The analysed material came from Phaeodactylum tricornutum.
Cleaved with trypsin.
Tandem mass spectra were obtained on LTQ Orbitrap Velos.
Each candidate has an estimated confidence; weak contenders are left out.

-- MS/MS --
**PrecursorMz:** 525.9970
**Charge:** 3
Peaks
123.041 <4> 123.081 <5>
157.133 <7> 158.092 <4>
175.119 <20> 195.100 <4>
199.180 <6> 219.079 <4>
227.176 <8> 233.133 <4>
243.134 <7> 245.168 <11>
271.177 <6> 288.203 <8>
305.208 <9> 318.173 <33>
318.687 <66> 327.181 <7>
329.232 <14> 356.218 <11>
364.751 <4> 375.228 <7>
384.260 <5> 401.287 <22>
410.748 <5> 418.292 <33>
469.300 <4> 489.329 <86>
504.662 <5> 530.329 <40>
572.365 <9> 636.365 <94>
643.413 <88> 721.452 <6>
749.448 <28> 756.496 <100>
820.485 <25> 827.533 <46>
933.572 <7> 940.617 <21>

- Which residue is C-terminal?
  Arginine (R)

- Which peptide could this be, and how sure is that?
  [iTRAQ8plex]-LAM[Oxidation]LAILELLR
Posterior probability: 0.99

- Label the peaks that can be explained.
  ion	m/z
y6	756.496
b3	636.365
y5	643.413
b2	489.329
y7	827.533
y4	530.329
b1	418.292
b4	749.448
b5	820.485
y3	401.287
y8	940.617
y1	175.119
internal-ILE	356.218
y2	288.203
internal-IL	227.176
internal-LE	243.134
b6	933.572
internal-IL-CO	199.180
a4	721.452
y2-NH3	271.177
prec-CH4SO³⁺	504.662
y3-NH3	384.260
internal-AM[Oxidation]	219.079
y1-NH3	158.092
internal-ILEL	469.300